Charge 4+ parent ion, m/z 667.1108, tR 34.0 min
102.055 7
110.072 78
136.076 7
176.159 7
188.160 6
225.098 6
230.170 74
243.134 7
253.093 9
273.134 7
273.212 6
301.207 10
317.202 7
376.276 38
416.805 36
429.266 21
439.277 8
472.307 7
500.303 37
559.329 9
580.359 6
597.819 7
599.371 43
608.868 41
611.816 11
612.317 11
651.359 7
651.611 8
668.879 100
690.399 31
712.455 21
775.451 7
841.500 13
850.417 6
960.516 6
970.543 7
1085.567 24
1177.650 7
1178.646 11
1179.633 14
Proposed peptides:
- [+229.1629]-AQAVLEEDHYGM[+15.9949]EDVK[+229.1629]K[+229.1629], confident
Modified residues: a TMT 6/10/11-plex tag on the N-terminus, oxidation on M12, a TMT 6/10/11-plex tag on K16 and a TMT 6/10/11-plex tag on K17
Molecular formula: C108[13C]12H192N25[15N]3O37S
Monoisotopic mass: 2664.4038 Da
Mass error: +3.9 ppm
Matched intensity: 62%
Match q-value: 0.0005
Protein match: Lon protease homolog, mitochondrial (Lonp1, Q8CGK3)
Protein's organism: Mus musculus
Neutral mass: 2664.414 Da
Order not shown by the fragments: Y10-D14, V15-K16
Fragment assignments: 376.276 -> y1+ +K[+229.1629] | 416.805 -> y3++ +VK[+229.1629] | 301.207 -> b1+ +[+229.1629]-A | 429.266 -> b2+ +Q | 500.303 -> b3+ +A | 599.371 -> b4+ +V | 712.455 -> b5+ +L | 841.500 -> b6+ +E | 970.543 -> b7+ +E | 1085.567 -> b8+ +D | 611.816 -> b9++ +H | 273.212 -> a1+ | 472.307 -> a3+ | 225.098 -> internal-DH-CO | 243.134 -> internal-LE | 253.093 -> internal-DH | 102.055 -> imm(E) | 110.072 -> imm(H) | 136.076 -> imm(Y) | 230.170 -> cleaved tag | 612.317 -> b9++ M+1

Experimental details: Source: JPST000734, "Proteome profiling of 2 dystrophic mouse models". The origin of the sample is Mus musculus. Recorded for this sample: strain: C57BL/6 background; material: tibialis anterior muscle; health: mixed: healthy and Duchenne muscular dystrophy models; multiplexed genotypes: wild type, mdx, mdx52 (3 mice each); fraction: IEF fraction 52. Enzymatic digestion was performed using trypsin. The peptide ions were fragmented by HCD; the mass spectrometer was Q Exactive.